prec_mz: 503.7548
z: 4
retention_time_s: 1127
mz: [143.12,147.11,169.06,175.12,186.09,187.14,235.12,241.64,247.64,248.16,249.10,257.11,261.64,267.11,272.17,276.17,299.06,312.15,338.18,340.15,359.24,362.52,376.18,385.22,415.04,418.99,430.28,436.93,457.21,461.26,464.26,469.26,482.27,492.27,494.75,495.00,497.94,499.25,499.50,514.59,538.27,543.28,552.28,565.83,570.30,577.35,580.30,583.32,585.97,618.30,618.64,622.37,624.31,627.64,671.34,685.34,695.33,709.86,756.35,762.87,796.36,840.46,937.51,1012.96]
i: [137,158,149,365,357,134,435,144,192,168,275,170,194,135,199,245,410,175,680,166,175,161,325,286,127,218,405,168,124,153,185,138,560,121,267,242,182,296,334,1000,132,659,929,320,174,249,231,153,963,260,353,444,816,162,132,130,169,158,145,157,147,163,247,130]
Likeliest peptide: (fo)-IDTIGRNEPHRDIEYR - 75%; else none of these - 25%
Observed mass: 2010.990 Da
What each peak is:
175.12 → y1
338.18 → y2
695.33 → y5
494.75 → y7++
543.28 → y8++
362.52 → y8+++
514.59 → y12+++
552.28 → y13+++
585.97 → y14+++
624.31 → y15+++
257.11 → b2
762.87 → y12-NH3++
340.15 → b3-H2O
499.25 → p-H2O++++
499.50 → p-NH3++++
235.12 → internal-PH
385.22 → internal-RDI
457.21 → internal-GRNE

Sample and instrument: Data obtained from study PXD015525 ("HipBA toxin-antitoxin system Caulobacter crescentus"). Sample species: Caulobacter vibrioides NA1000. The study examines three hipBA toxin-antitoxin modules in Caulobacter crescentus and their role in antibiotic persistence and phosphorylation of aminoacyl-tRNA synthetases. These runs are an initial phosphoproteome of unstressed wild-type NA1000 in exponential growth, analysed as strong cation exchange fractions enriched for phosphopeptides. Sample conditions: strain: NA1000; material: cells; genotype: wild type; time: exponential phase; medium: PYE; extract: SCX fraction, IMAC phosphopeptide enrichment. The peptides come from proteins digested with trypsin. Setup: Q Exactive, HCD.